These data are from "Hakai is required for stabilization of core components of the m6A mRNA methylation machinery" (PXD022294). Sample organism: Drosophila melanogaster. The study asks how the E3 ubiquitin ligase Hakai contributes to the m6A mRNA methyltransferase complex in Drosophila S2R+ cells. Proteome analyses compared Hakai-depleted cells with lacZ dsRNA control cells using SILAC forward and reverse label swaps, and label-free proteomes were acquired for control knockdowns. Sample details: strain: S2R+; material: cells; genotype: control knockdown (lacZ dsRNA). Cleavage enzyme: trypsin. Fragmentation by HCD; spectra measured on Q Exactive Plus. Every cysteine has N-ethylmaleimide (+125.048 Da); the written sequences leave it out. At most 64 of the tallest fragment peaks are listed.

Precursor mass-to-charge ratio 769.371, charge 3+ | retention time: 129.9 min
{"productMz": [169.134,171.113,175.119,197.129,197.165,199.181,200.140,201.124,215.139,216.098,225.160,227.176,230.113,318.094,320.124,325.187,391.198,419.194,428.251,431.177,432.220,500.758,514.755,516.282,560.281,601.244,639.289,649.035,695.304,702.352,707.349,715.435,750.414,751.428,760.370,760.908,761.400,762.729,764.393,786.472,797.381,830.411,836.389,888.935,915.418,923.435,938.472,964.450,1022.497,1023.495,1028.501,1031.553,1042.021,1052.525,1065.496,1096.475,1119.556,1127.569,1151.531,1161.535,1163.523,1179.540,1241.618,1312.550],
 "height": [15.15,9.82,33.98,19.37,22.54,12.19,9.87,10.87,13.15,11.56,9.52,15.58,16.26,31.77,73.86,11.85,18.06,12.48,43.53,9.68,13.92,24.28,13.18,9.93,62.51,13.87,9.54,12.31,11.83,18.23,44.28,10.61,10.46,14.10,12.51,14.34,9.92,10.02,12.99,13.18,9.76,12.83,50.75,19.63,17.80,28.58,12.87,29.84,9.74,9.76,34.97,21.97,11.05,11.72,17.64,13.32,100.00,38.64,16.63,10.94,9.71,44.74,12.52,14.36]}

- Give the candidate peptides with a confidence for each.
  SDDLVDRNLVNTQEFQQER
Probability: 0.99
Alternatives: none close

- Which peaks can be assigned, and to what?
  {"560.281": "y4", "836.389": "y6", "1179.540": "y9", "707.349": "y5", "428.251": "LVNT internal", "1127.569": "b10", "1028.501": "b9", "175.119": "y1", "318.094": "b3", "964.450": "y7", "888.935": "y14(2+)", "915.418": "b8", "1065.496": "y8", "432.220": "y3", "514.755": "b9(2+)", "938.472": "y15(2+)", "1241.618": "b11", "1052.525": "y17(2+)", "1161.535": "y9-H2O", "431.177": "b4"}

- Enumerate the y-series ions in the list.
  y1, y3, y4, y5, y6, y7, y8, y9, y14, y15 and y17.

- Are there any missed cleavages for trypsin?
  1, C-terminal to R7.

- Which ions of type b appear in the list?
  b3, b4, b8, b9, b10 and b11.